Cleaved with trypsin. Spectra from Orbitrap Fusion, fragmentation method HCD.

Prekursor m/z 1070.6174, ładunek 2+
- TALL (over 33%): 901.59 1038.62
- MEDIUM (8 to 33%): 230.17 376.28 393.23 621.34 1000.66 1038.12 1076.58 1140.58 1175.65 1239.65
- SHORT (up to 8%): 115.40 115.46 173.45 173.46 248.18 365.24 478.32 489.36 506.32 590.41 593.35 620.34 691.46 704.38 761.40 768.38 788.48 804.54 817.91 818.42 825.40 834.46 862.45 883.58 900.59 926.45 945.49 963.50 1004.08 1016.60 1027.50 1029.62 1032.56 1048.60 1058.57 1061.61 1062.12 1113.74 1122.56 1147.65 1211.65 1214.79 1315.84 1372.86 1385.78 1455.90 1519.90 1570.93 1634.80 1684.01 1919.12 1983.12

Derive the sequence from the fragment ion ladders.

With a charge of 2+, the precursor at m/z 1070.6174 amounts to 2139.220 Da as a neutral molecule.

y series, C-terminal end first, starting from the mass of water plus a proton (19.018):
y1 376.28: +357.26 = K(+229.16)
y2 489.36: +113.08 = L/I
y3 590.41: +101.05 = T
y4 691.46: +101.05 = T
y5 804.54: +113.08 = L/I
y6 901.59: +97.05 = P
y7 1000.66: +99.07 = V
y8 1113.74: +113.08 = L/I
y9 1214.79: +101.05 = T
y10 1315.84: +101.05 = T
y11 1372.86: +57.02 = G
y12 1519.90: +147.04 = M(+15.99)
From: last y ion; to: whole peptide (MH+); difference: 620.33 = a gap, left open

b series, read from the N-terminus, beginning at a proton (1.007):
b1 393.23: +392.22 = Y with the terminal +229.16
b2 506.32: +113.09 = L/I
b3 621.34: +115.02 = D
b4 768.38: +147.04 = M(+15.99)
b5 825.40: +57.02 = G
b6 926.45: +101.05 = T
b7 1027.50: +101.05 = T
b8 1140.58: +113.08 = L/I
b9 1239.65: +99.07 = V

[+229.1629]-YLDM[+15.9949]GTTLVPLTTLK[+229.1629], calculated mass 2139.227 Da, is the peptide that was matched. Caveat: nothing in these steps tells L from I.

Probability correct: 0.99
Assigned peaks:
y1 376.28
y2 489.36
y3 590.41
y4 691.46
y5 804.54
y6 901.59
y7 1000.66
y8 1113.74
y9 1214.79
y10 1315.84
y11 1372.86
y12 1519.90
b1 393.23
b2 506.32
b3 621.34
b4 768.38
b5 825.40
b6 926.45
b7 1027.50
b8 1140.58
b9 1239.65
y6-H2O 883.58
y12-CH4SO 1455.90
y13-CH4SO 1570.93
y14-CH4SO 1684.01
b4-CH4SO 704.38
b5-CH4SO 761.40
b6-CH4SO 862.45
b7-CH4SO 963.50
b8-CH4SO 1076.58
b8-H2O 1122.56
b9-CH4SO 1175.65
b11-CH4SO 1385.78
a1 365.24
a2 478.32
a3 593.35
a9 1211.65
precursor-CH4SO^2 1038.62
precursor-H2O^2 1061.61
precursor-NH3^2 1062.12
intact tag 230.17